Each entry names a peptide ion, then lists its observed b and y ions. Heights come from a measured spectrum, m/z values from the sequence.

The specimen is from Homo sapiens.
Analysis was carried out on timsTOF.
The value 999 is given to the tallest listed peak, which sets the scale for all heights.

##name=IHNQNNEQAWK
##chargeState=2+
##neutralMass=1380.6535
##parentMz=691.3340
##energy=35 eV
mz	Int.	ion
251.150	999	b2
333.192	603	y2
365.193	798	b3
404.229	715	y3
493.252	194	b4
532.288	500	y4
661.330	257	y5
850.380	76	b7
889.416	395	y7
978.439	368	b8
1017.475	354	y8
1049.476	763	b9
1131.518	763	y9

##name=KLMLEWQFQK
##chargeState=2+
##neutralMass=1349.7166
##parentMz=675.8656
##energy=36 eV
mz	Int.	ion
373.227	666	b3
422.240	761	y3
550.298	678	y4
615.353	880	b5
736.378	833	y5
865.420	559	y6
978.504	999	y7
1109.545	571	y8

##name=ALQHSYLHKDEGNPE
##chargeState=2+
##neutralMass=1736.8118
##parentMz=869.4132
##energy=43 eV
mz	Int.	ion
245.113	643	y2
313.187	397	b3
359.156	452	y3
450.246	459	b4
537.278	315	b5
545.220	376	y5
660.247	534	y6
700.341	479	b6
788.342	999	y7
813.425	417	b7
925.401	383	y8
950.484	164	b8
1038.485	342	y9
1078.579	329	b9
1193.606	246	b10
1288.580	164	y11
1322.649	287	b11
1425.639	547	y12
1493.713	205	b13

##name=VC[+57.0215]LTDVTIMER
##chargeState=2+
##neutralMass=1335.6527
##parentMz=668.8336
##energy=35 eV
mz	Int.	ion
175.119	521	y1
260.106	588	b2
373.190	196	b3
435.202	746	y3
548.286	645	y4
589.265	779	b5
649.334	999	y5
688.333	296	b6
748.402	354	y6
863.429	631	y7
964.477	579	y8
1077.561	726	y9
1162.548	325	b10
1237.592	105	y10

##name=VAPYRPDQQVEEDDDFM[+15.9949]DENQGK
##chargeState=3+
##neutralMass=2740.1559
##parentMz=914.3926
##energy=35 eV
mz	Int.	ion
446.236	317	y4
587.330	689	b5
642.323	999	b11(2+)
764.357	851	b13(2+)
799.410	380	b7
821.871	816	b14(2+)
1055.527	169	b9
1148.471	612	b19(2+)
1269.522	260	b21(2+)

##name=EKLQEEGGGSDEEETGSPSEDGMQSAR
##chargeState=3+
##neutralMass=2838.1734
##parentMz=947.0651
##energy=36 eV
mz	Int.	ion
461.247	690	y4
499.287	601	b4
539.235	645	y10(2+)
582.751	769	y11(2+)
661.786	884	y13(2+)
759.316	672	b14(2+)
809.839	752	b15(2+)
838.350	283	b16(2+)
881.866	999	b17(2+)
893.378	88	y8
928.437	300	b9
1077.463	575	y10
1170.954	672	y23(2+)
1221.516	539	y12
1322.564	221	y13

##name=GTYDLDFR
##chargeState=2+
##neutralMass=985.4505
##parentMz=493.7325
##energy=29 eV
mz	Int.	ion
322.187	683	y2
437.214	999	y3
550.298	920	y4
665.325	626	y5
828.389	688	y6

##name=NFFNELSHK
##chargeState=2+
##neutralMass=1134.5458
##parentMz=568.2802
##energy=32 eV
mz	Int.	ion
262.119	166	b2
284.172	236	y2
371.204	214	y3
409.187	127	b3
484.288	144	y4
613.330	83	y5
652.273	168	b5
727.373	999	y6
874.442	539	y7
1021.510	107	y8

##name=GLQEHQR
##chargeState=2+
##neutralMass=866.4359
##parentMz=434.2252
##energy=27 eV
mz	Int.	ion
299.171	404	b3
303.178	404	y2
440.236	424	y3
565.273	254	b5
569.279	999	y4
697.338	756	y5

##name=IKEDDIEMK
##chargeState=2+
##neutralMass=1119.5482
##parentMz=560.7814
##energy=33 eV
mz	Int.	ion
278.153	590	y2
407.196	999	y3
601.283	885	b5
635.307	693	y5
750.334	624	y6
879.376	601	y7
1007.471	488	y8

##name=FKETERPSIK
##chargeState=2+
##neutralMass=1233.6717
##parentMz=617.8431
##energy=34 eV
mz	Int.	ion
260.197	533	y2
405.213	685	b3
444.282	818	y4
506.261	86	b4
600.383	361	y5
729.425	999	y6
791.405	466	b6
830.473	799	y7
888.457	428	b7
959.516	828	y8
1088.573	657	b9

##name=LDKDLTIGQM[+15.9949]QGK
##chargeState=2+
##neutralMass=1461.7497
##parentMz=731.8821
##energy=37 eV
mz	Int.	ion
357.213	672	b3
472.240	952	b4
479.228	215	y4
585.324	663	b5
607.287	999	y5
664.308	523	y6
686.372	663	b6
777.392	971	y7
799.456	663	b7
878.440	392	y8
984.536	224	b9
991.524	654	y9
1106.551	514	y10
1316.651	177	b12

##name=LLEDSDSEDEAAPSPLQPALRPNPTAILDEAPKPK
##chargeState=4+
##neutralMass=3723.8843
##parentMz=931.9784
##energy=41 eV
mz	Int.	ion
469.313	969	y4
540.350	618	y5
669.393	443	y6
760.336	937	b7
784.420	227	y7
823.965	999	y15(2+)
889.379	639	b8
964.552	628	y18(2+)
1004.405	752	b9
1081.625	649	y10
1085.123	567	y20(2+)
1133.650	907	y21(2+)
1177.166	453	y22(2+)
1204.485	196	b11
1225.692	443	y23(2+)
1275.522	227	b12
1593.278	484	b30(2+)

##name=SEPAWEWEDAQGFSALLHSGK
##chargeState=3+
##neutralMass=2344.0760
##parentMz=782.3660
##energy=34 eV
mz	Int.	ion
217.082	933	b2
385.172	955	b4
980.963	999	y17(2+)
1016.482	472	y18(2+)
1016.552	329	y10